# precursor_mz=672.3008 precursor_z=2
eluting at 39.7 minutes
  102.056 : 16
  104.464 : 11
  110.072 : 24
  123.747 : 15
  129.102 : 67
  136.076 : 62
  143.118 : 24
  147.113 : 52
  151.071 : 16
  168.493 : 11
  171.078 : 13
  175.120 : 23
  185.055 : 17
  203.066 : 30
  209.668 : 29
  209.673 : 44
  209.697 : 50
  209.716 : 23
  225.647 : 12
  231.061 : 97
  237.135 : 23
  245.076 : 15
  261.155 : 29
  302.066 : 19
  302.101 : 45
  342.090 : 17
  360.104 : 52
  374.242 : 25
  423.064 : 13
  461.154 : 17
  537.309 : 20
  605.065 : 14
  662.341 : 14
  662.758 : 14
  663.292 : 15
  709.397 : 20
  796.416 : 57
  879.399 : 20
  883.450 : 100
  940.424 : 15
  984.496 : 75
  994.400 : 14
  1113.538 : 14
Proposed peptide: DDETSSTAYLNK, probability 0.99
Modifications: none; Error: -1.3 ppm; Intensity explained: 61%; Neutral mass: 1342.587 Da
Ion assignments: {"147.113": "y(1) +K", "261.155": "y(2) +N", "374.242": "y(3) +L", "537.309": "y(4) +Y", "709.397": "y(6) +TA", "796.416": "y(7) +S", "883.450": "y(8) +S", "984.496": "y(9) +T", "1113.538": "y(10) +E", "231.061": "b(2) +DD", "360.104": "b(3) +E", "461.154": "b(4) +T", "129.102": "y(1)-H2O", "342.090": "b(3)-H2O", "203.066": "a(2)", "663.292": "prec-H2O++", "245.076": "internal DE", "102.056": "immonium E", "136.076": "immonium Y"}

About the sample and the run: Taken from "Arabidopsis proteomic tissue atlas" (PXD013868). The origin of the sample is Arabidopsis thaliana. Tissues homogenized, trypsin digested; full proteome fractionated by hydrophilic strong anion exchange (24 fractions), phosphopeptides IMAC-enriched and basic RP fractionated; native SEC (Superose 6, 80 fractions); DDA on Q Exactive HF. The sample: strain: Columbia-0; genotype: wild type. Peptides were generated by digestion with trypsin. Instrument and fragmentation method: Q Exactive HF, HCD.